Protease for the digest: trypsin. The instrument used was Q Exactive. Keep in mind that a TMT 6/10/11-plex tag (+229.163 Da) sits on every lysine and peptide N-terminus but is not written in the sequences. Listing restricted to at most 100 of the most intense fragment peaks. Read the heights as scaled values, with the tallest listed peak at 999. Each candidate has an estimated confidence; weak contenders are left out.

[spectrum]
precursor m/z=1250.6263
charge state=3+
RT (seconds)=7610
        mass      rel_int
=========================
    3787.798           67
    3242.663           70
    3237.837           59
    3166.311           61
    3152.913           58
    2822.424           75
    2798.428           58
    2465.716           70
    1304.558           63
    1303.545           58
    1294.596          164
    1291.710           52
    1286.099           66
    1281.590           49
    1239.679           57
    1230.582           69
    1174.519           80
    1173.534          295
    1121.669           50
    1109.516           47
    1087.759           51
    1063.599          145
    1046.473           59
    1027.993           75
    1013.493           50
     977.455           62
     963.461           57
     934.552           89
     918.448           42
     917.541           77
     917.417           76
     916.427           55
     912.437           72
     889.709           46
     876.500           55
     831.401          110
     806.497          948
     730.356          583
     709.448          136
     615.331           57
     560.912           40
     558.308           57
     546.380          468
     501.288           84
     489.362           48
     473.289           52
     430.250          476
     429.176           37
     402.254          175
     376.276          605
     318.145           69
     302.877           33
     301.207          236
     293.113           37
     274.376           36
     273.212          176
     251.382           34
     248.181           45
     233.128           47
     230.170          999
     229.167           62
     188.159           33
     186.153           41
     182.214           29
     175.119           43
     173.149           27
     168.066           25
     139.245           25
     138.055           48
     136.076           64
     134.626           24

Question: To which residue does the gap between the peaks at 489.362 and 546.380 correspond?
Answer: Gap 57.018: glycine (G), residue mass 57.021.

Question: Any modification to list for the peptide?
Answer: Modifications to report: none.

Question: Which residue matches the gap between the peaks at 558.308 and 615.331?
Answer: Gap of 57.023 observed, consistent with residue mass 57.021 for glycine (G).

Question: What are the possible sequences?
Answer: AEAGGDGEEEEKYETYEIEVEQPYGLK
Estimated probability: 99%

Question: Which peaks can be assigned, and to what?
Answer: 136.076 [imm(Y)], 230.170 [cleaved tag], 273.212 [a1], 293.113 [int YE], 301.207 [b1], 318.145 [int PYG], 376.276 [y1], 402.254 [a2], 430.250 [b2], 473.289 [a3], 489.362 [y2], 501.288 [b3], 546.380 [y3], 558.308 [b4], 615.331 [b5], 709.448 [y4], 730.356 [b6], 806.497 [y5], 912.437 [b13 2+], 916.427 [b8], 934.552 [y6], 1063.599 [y7], 1173.534 [b17 2+], 1286.099 [b19-NH3 2+], 1291.710 [y9], 1294.596 [b19 2+], 1303.545 [b11], 1304.558 [b11 isotope]

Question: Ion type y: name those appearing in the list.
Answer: y1, y2, y3, y4, y5, y6, y7 and y9.

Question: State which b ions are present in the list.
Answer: b1, b2, b3, b4, b5, b6, b8, b11, b13, b17 and b19.

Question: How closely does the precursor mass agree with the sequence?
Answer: We calculate m/z 1250.6223, so the error is +3.2 ppm.